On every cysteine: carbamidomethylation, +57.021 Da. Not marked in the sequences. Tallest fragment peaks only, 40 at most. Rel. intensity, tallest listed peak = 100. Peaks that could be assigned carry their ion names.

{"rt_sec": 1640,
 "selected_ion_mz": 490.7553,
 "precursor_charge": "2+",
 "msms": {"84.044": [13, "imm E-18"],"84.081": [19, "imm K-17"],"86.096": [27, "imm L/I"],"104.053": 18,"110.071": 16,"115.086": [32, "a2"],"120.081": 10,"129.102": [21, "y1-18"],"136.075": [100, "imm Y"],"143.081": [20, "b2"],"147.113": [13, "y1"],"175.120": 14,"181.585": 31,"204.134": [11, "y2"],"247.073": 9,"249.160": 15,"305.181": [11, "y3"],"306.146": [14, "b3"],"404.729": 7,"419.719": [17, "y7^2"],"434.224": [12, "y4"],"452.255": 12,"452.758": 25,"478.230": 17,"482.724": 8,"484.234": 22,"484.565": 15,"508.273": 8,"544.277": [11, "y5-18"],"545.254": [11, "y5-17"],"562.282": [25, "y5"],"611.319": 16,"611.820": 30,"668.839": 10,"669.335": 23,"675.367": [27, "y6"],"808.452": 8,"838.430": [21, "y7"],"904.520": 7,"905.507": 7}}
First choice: AAYLQETGK, probability 0.99
Chemical formula: C43H69N11O15; Mass error: -1.4 ppm; Matched intensity: 55%

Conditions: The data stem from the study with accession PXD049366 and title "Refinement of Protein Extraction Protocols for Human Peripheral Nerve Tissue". Origin (species): Homo sapiens. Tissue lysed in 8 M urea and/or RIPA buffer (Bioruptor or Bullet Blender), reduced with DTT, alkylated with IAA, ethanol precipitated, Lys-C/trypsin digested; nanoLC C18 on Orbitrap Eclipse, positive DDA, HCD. Conditions of this sample: material: sural nerve tissue, fresh frozen; extract: RIPA buffer, Bullet Blender. Digestion: trypsin. Mass spectrometer: Orbitrap Eclipse. Fragmentation method: HCD.